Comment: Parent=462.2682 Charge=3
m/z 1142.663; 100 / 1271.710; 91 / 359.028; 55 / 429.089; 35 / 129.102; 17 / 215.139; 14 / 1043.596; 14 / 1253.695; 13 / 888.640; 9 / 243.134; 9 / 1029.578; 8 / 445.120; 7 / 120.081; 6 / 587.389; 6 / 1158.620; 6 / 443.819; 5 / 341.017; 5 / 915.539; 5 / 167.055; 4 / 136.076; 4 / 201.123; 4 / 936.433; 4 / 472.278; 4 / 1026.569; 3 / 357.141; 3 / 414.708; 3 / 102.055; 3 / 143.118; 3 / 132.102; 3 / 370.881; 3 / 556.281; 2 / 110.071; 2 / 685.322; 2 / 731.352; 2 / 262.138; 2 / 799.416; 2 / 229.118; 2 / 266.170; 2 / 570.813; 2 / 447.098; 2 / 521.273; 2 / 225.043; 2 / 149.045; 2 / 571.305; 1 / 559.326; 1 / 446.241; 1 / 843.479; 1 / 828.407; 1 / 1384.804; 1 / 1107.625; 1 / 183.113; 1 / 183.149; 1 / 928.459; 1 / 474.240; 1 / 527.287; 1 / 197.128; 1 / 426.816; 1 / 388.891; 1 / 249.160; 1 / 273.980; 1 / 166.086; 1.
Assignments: y1 +L 132.10, y5 587.39, y8 +GRD 915.54, y9 +Q 1043.60, y10 +V 1142.66, y11 +E 1271.71, b2 +LE 243.13, b5 +VQG 527.29, b9++ 521.27, b11 +LV 1253.70, y9-NH3 1026.57, a2 215.14, EV-CO internal 201.12, EV internal 229.12, immonium E 102.06
Candidates:
#1 LEVQGRDSRLVL | confident
Calculated monoisotopic mass: 1383.7834 Da
Bond coverage: 8 of 11
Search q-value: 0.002
Protein: ATP synthase F(1) complex catalytic subunit beta, mitochondrial (Atp5f1b, P56480)
Protein positions: 86-97

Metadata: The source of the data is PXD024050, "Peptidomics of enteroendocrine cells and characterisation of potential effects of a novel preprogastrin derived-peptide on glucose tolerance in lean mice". Organism of origin: Mus musculus. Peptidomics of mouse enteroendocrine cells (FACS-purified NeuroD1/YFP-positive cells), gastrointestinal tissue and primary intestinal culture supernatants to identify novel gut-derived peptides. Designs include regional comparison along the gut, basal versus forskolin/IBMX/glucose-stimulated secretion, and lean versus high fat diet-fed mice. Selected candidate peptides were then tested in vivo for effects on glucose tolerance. The spectra come from peptides that were not subjected to protease digestion. Source instrument: Q Exactive.